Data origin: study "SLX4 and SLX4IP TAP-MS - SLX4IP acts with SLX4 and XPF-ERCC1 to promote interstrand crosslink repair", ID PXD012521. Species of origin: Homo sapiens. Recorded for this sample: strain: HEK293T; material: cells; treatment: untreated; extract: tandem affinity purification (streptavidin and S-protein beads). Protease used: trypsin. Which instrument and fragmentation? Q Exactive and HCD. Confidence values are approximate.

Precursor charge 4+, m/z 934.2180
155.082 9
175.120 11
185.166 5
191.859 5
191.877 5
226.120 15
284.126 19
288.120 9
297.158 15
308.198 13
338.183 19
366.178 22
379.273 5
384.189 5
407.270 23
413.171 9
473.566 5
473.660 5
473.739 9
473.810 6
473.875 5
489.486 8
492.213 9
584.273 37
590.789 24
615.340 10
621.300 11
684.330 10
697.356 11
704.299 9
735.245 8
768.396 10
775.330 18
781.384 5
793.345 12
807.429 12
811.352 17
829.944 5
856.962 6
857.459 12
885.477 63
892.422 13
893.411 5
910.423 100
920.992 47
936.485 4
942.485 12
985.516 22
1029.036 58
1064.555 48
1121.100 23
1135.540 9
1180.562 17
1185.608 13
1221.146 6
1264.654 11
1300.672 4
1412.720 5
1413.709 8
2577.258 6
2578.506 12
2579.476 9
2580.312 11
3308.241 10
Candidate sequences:
  EPPGEETAVPGAASAELASEAGVQQQPLELRPGEYR (prob. 99%)
Modifications: none
Chemical formula: C160H253N45O58
Monoisotopic mass: 3732.8231 Da
Matched intensity: 62%
Bond coverage: 18 of 35
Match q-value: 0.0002
Organism: Homo sapiens
Neutral mass: 3732.843 Da
Fragment matches:
int(PG)	155.082
y1	175.120
int(QP)	226.120
int(PGE)	284.126
int(SAE)	288.120
int(PGAA)	297.158
y2	338.183
int(PGAAS)	384.189
int(PGEE)	413.171
b5-H2O	492.213
y10++	615.340
y5	621.300
b8-H2O	793.345
y13++	807.429
b8	811.352
y14++	856.962
y15++	885.477
b9-H2O	892.422
b9	910.423
y16++	920.992
y17++	985.516
y18++	1029.036
y19++	1064.555
y20++	1121.100
b12	1135.540
y21++	1185.608
y22++	1221.146
y23++	1264.654
y27++	1412.720